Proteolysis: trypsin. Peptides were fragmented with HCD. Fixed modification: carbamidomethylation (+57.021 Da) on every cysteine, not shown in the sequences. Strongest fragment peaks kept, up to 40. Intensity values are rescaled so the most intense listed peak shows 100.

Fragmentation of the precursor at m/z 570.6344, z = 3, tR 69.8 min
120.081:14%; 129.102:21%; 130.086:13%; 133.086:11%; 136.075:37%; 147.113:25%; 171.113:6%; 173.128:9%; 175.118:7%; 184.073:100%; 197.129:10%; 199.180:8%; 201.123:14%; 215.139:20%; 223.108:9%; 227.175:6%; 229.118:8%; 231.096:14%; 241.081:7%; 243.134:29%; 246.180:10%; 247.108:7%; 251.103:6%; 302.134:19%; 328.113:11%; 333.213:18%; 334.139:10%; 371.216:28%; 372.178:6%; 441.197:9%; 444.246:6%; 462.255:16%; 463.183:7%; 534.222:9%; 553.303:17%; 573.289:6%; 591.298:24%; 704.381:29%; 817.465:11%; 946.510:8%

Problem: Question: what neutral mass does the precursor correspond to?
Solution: A neutral mass of 1708.881 Da follows from (m/z − 1.00728) × 3.

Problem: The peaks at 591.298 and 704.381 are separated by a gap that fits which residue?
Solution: The gap is 113.083, which matches leucine or isoleucine (L/I), residue mass 113.084.

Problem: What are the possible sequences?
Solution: LSYTEAVEILEESVK
Confidence in the match: 99%

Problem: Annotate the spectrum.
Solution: 129.102 (y1-H2O+), 130.086 (y1-NH3+), 136.075 (Y immonium), 147.113 (y1+), 173.128 (a2+), 201.123 (b2+), 246.180 (y2+), 302.134 (internal TEA), 333.213 (y3+), 372.178 (internal LEE), 444.246 (y4-H2O+), 462.255 (y4+), 573.289 (y5-H2O+), 591.298 (y5+), 704.381 (y6+), 817.465 (y7+), 946.510 (y8+)

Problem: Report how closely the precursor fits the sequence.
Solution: Error +2.5 ppm vs. calculated m/z 570.6330.